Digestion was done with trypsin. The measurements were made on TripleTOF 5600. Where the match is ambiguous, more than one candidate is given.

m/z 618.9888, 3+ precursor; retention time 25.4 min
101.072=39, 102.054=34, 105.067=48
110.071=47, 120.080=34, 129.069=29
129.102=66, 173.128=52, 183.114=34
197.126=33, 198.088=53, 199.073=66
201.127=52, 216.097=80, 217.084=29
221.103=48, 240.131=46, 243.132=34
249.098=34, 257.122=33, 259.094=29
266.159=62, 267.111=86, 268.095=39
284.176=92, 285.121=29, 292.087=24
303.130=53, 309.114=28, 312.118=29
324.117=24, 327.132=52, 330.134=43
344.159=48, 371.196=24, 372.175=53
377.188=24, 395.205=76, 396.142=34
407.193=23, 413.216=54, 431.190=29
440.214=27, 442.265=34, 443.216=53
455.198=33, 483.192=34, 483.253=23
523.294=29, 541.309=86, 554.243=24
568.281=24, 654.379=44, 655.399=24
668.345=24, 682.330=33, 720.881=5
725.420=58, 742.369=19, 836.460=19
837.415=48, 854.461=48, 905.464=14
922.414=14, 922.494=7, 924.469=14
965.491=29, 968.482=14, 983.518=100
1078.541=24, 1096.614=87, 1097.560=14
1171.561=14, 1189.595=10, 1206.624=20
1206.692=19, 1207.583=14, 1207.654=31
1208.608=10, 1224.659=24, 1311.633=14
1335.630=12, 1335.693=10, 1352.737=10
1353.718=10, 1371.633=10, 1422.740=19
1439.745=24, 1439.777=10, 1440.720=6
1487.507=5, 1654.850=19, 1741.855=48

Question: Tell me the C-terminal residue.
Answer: K (lysine).

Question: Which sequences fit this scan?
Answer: ISSQSQQLEEALKEHK [near certain]

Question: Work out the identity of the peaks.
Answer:
imm(Q)	101.072
imm(E)	102.054
imm(H)	110.071
y1-18	129.102
a2	173.128
b2-18	183.114
b2	201.127
y2-18	266.159
y2	284.176
int(SSQ-18)	285.121
int(SSQ)	303.130
int(QSQ)	344.159
int(QLE)	371.196
int(LEE)	372.175
y3-18	395.205
y3	413.216
int(SQSQ)	431.190
int(EALK)	442.265
int(LEEA)	443.216
y8-18^2	483.253
y4-18	523.294
y4	541.309
y11-17^2	668.345
y6	725.420
y7-18	836.460
y7	854.461
y8-18	965.491
y8	983.518
y9	1096.614
y10-18	1206.624
y10-17	1207.654
y10	1224.659
y11-17	1335.693
y11	1352.737
y12-17	1422.740
y12	1439.745
y14	1654.850
y15	1741.855

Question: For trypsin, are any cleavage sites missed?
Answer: 1, after K13.

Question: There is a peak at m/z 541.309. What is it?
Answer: Identity of m/z 541.309: y4 - the last 4 residues (KEHK), charge 1+.